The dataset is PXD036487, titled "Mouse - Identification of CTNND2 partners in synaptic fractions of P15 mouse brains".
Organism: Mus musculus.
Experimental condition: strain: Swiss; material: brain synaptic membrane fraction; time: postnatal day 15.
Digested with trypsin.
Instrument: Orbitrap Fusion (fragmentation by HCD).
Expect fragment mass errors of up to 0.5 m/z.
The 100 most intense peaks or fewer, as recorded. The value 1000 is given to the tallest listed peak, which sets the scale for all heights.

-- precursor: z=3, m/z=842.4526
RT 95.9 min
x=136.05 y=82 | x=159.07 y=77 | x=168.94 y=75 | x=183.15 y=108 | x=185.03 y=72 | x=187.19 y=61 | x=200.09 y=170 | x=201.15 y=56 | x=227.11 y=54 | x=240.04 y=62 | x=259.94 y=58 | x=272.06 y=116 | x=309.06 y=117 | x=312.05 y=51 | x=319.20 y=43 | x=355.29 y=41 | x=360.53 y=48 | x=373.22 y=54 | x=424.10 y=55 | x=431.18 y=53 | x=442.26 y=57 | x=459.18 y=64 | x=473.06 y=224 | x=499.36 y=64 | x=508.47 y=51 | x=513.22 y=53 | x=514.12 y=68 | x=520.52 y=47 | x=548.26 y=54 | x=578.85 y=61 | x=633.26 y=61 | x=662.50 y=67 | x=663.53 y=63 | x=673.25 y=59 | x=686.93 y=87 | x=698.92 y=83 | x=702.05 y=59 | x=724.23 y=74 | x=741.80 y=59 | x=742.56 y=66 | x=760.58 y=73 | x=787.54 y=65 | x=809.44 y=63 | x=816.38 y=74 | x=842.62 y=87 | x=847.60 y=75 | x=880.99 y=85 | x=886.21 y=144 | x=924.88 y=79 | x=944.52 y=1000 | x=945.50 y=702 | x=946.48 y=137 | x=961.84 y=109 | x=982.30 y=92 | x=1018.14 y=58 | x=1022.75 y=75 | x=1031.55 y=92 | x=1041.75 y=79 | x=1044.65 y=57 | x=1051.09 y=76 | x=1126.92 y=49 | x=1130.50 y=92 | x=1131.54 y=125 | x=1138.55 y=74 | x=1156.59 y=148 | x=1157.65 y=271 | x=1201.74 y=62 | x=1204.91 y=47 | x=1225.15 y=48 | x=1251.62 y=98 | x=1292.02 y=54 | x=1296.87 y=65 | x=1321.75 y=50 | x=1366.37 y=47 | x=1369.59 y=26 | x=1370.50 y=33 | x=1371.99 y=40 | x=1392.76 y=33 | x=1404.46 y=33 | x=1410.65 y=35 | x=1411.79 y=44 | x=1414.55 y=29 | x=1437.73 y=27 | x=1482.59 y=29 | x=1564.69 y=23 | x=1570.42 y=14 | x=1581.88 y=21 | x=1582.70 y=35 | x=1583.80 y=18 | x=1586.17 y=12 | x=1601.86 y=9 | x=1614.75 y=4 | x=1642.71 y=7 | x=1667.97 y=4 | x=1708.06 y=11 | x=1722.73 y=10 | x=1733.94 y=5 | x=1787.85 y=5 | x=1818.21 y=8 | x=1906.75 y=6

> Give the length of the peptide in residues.
Peptide length = 23 residues.

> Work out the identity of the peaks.
b2-NH3+ 183.15, b2+ 200.09, y2+ 272.06, b4-NH3+ 442.26, b4+ 459.18, y8++ 473.06, b10++ 578.85, b14++ 741.80, y6+ 760.58, y8+ 944.52, y8+ 13C 945.50, b9+ 1041.75, y10+ 1130.50, b10-H2O+ 1138.55, b10+ 1156.59, y11+ 1201.74, y13+ 1369.59, b14+ 1482.59, b15+ 1581.88

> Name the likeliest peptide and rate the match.
1. AQMQIDKILDPAASVPSVFIEPR: 99%